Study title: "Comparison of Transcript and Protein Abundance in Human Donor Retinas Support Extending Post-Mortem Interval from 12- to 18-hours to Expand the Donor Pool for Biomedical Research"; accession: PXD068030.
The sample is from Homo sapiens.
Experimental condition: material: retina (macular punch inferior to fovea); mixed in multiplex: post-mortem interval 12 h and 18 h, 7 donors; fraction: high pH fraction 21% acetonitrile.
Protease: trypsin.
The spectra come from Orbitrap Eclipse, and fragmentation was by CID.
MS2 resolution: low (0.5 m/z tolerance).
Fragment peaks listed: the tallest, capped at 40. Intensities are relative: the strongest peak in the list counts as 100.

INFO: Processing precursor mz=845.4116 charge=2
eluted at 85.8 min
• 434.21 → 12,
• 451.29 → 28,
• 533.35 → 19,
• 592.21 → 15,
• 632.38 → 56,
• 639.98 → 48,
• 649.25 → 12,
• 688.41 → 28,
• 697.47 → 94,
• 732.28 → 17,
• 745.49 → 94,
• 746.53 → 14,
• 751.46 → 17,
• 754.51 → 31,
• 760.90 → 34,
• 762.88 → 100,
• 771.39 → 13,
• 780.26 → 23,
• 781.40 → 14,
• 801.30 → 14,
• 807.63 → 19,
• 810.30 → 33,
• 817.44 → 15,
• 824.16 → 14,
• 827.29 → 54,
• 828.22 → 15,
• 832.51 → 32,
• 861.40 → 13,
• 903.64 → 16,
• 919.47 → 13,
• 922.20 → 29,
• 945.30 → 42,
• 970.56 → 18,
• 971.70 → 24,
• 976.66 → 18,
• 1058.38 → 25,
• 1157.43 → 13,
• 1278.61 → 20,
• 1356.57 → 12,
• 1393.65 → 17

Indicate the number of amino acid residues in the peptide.
Number of residues: 12.

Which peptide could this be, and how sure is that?
(tmtpro)-EVVLSSNNMDMF
Match probability: 0.99

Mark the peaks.
771.39 y6, 945.30 y8, 1058.38 y9, 1157.43 y10, 434.21 b1, 533.35 b2, 632.38 b3, 745.49 b4, 832.51 b5, 919.47 b6, 1278.61 b9, 1393.65 b10, 746.53 b4 iso1